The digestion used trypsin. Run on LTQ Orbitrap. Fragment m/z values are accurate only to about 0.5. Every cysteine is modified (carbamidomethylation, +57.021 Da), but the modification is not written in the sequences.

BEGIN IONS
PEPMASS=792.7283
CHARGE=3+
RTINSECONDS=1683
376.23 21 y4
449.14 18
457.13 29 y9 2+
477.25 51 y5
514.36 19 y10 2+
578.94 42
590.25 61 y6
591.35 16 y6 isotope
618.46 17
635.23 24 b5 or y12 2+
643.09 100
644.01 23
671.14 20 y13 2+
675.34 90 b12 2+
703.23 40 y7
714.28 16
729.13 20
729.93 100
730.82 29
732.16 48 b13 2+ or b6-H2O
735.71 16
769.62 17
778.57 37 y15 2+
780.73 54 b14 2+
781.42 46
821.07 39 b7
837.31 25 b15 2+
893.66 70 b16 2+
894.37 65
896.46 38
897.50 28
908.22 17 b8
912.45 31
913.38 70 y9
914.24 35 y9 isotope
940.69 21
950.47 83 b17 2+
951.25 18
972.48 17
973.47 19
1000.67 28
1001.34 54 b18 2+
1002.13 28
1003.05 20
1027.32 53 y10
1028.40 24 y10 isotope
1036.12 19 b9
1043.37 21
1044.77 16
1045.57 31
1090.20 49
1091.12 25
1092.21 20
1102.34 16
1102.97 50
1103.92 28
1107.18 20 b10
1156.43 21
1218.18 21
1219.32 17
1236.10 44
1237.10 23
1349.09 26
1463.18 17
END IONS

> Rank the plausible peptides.
1) AFWETDASQAEINPLILTGDGK - high, 99%

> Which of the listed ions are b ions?
b7, b8, b9, b10, b12, b14, b15, b16, b17 and b18.

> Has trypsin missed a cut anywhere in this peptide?
No site was missed.

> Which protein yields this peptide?
Succinate--CoA ligase [ADP-forming] subunit beta (sucC, B2UGE2, Ralstonia pickettii), residues 187 to 208.

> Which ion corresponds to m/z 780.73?
That's b14 2+ at m/z 780.73, in other words the first 14 residues (AFWETDASQAEINP), charge 2+.